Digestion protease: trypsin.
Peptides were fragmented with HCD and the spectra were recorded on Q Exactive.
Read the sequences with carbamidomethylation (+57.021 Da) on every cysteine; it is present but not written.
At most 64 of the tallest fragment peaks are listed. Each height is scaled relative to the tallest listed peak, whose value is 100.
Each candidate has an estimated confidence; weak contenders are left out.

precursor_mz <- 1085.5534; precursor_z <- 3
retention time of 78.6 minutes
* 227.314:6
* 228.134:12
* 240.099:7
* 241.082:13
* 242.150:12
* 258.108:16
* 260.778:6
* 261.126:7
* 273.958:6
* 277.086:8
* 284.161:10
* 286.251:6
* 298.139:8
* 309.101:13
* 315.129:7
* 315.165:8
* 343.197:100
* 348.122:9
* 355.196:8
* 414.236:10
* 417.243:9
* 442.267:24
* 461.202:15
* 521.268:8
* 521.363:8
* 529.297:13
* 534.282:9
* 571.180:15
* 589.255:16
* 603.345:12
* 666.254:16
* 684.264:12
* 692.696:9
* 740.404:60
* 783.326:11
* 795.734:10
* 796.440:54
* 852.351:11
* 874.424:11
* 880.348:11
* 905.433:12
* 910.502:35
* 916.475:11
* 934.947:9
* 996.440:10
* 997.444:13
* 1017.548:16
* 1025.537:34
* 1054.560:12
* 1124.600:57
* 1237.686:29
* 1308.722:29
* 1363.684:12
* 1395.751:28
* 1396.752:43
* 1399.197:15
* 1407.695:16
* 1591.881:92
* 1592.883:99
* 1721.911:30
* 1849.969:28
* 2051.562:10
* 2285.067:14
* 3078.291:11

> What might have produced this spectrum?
{"TIQVSSSEIM[+15.9949]EALEEPVSAIVDAVHSVLER": "near certain, 99%"}

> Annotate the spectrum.
b3: 343.197
y15 13C: 1592.883
y15: 1591.881
y6: 740.404
y10: 1124.600
y15++: 796.440
y13 13C: 1396.752
y8: 910.502
y9: 1025.537
y12: 1308.722
y11: 1237.686
y17: 1849.969
y13: 1395.751
b4: 442.267
y19++: 1017.548
b5: 529.297
y5: 603.345
int(QV): 228.134
y25++: 1363.684
int(IQ): 242.150
y17-H2O++: 916.475
int(PVS): 284.161
int(M[+15.9949]EA): 348.122
y3: 417.243
int(PVSA): 355.196
int(M[+15.9949]E): 277.086
int(QVS): 315.165
int(IM[+15.9949]): 261.126

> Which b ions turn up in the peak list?
b3, b4 and b5.

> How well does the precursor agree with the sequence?
Error -0.1 ppm vs. calculated m/z 1085.5535.

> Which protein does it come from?
Cell shape-determining protein MreB (mbl, L7VK88, Thermoclostridium stercorarium), residues 239 to 268.